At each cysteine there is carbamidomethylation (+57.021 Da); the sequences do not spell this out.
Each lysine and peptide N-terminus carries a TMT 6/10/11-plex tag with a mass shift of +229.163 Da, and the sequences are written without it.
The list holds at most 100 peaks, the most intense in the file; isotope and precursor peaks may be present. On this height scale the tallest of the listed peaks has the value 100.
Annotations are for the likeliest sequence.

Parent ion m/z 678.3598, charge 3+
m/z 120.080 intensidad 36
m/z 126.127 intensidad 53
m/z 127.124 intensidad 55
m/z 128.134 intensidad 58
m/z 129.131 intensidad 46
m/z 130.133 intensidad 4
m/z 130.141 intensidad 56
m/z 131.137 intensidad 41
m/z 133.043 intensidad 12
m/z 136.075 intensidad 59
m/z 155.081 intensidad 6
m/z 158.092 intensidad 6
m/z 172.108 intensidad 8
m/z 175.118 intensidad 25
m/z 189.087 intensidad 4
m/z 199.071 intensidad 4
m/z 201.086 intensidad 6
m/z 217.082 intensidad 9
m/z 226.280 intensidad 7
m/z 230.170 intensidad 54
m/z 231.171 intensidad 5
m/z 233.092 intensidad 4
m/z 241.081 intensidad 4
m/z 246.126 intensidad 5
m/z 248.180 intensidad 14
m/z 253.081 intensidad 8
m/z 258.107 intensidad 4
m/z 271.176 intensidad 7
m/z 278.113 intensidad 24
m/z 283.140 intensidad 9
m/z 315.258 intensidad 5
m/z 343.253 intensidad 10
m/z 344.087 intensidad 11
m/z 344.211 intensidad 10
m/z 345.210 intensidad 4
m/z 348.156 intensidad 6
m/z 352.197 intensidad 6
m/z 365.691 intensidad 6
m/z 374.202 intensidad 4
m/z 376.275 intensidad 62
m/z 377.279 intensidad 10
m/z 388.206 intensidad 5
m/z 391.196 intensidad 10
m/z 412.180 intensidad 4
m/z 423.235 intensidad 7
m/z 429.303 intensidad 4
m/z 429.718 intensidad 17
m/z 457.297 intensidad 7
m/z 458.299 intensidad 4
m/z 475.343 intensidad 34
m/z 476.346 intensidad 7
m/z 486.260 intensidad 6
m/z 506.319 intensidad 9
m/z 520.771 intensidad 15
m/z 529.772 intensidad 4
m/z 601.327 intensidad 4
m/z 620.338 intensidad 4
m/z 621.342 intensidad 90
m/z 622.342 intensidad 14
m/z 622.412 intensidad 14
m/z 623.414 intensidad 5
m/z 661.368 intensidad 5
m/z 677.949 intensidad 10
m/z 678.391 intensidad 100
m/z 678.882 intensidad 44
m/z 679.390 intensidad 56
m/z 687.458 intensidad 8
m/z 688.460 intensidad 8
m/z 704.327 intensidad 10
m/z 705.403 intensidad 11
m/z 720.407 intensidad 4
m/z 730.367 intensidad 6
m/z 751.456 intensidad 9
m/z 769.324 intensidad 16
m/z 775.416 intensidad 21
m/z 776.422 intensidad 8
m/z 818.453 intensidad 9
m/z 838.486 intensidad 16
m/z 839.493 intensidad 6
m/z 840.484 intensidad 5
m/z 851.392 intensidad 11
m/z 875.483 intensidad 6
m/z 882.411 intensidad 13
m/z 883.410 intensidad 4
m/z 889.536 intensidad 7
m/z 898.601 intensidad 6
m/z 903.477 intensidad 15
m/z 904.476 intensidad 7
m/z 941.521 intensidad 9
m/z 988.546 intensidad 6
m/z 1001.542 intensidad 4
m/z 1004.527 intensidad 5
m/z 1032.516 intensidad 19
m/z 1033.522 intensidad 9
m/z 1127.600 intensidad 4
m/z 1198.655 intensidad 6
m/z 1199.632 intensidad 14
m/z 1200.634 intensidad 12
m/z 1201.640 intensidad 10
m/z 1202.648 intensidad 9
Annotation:
376.275 → y1
475.343 → y2
622.412 → y3
751.456 → y4
838.486 → y5
1001.542 → y6
343.253 → b1
506.319 → b2
621.342 → b3
775.416 → b5
903.477 → b6
1032.516 → b7
315.258 → a1
875.483 → a6
1004.527 → a7
155.081 → int PG
189.087 → int SE-CO
199.071 → int SE-H2O
217.082 → int SE
258.107 → int QE
283.140 → int PGQ
412.180 → int PGQE
120.080 → immonium F
136.075 → immonium Y
230.170 → whole tag
126.127 → reporter
127.124 → reporter
128.134 → reporter
129.131 → reporter
130.133 → reporter
130.141 → reporter
131.137 → reporter
231.171 → whole tag 13C
377.279 → y1 13C
476.346 → y2 13C
622.342 → b3 13C
623.414 → y3 13C
776.422 → b5 13C
839.493 → y5 13C
904.476 → b6 13C
1033.522 → b7 13C
Peptide call: LYDPGQEYSEFVK
Chance of being right: 99%
Modified residues: only the fixed ones
Error: +0.8 ppm
Matched intensity: 57%
Backbone bonds with an ion: 11 of 12
Precursor neutral mass: 2032.058 Da
Stretches of unproven order: P4-G5

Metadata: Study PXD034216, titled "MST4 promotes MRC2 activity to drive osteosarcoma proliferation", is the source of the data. The sample was sourced from Homo sapiens. Sample conditions: strain: SaOS-2; material: osteosarcoma cells; tmt mix: MST4 overexpression and empty vector control, three replicates each. Proteins were cut into peptides with trypsin. Mass spectrometer Orbitrap Fusion, fragmentation HCD.